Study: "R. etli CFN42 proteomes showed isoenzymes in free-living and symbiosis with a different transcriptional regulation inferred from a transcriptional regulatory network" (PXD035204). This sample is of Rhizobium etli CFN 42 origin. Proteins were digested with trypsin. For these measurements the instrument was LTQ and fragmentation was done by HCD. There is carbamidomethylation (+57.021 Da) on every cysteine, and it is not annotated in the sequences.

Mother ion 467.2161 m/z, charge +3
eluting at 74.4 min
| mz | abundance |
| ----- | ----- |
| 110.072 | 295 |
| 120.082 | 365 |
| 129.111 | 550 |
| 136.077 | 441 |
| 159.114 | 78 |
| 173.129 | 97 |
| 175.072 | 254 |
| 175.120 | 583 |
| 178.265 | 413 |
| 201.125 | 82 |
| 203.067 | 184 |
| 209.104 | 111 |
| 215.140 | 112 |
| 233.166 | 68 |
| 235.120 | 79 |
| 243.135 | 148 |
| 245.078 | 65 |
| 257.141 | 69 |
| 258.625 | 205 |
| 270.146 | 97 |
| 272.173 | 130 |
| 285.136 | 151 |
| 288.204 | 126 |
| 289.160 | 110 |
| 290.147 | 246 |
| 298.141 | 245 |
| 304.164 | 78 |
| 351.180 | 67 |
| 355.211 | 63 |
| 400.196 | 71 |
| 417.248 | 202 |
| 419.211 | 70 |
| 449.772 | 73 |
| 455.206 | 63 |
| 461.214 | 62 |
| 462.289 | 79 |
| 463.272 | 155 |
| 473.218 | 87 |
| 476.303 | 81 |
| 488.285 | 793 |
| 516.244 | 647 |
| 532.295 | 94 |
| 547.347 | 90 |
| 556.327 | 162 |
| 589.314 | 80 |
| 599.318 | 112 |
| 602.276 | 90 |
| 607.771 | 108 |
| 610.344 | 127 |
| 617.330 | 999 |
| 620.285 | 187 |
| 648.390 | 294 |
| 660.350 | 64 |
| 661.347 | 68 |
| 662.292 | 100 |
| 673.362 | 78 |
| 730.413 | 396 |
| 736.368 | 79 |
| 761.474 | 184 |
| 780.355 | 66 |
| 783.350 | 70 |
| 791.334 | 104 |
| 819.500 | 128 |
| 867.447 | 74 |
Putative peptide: HFSTFYTPEDR
Confidence: confident
Other candidates: n/a
Elemental formula: C64H86N16O20
Monoisotopic mass: 1398.6204 Da
Intensity explained: 31%
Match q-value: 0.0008
Source protein: histidine kinase (RHE_PE00024, Q2K017)
Protein's organism: Rhizobium etli
Measured neutral mass: 1398.626 Da
Order not shown by the fragments: H1-F2, S3-T4, P8-E9
Assigned peaks: 110.072 imm. H | 120.082 imm. F | 136.077 imm. Y | 175.120 y1 | 257.141 a2 | 258.625 y4^2+ | 285.136 b2 | 290.147 y2 | 455.206 b4-H2O | 461.214 p-H2O^3+ | 473.218 b4 | 516.244 y4 | 602.276 b5-H2O | 620.285 b5 | 780.355 y6 | 783.350 b6
Looks chimeric with: DSLEALER, charge 2, m/z 466.74; its peaks: 203.067 b2 | 304.164 y2 | 417.248 y3 | 488.285 y4 | 617.330 y5 | 730.413 y6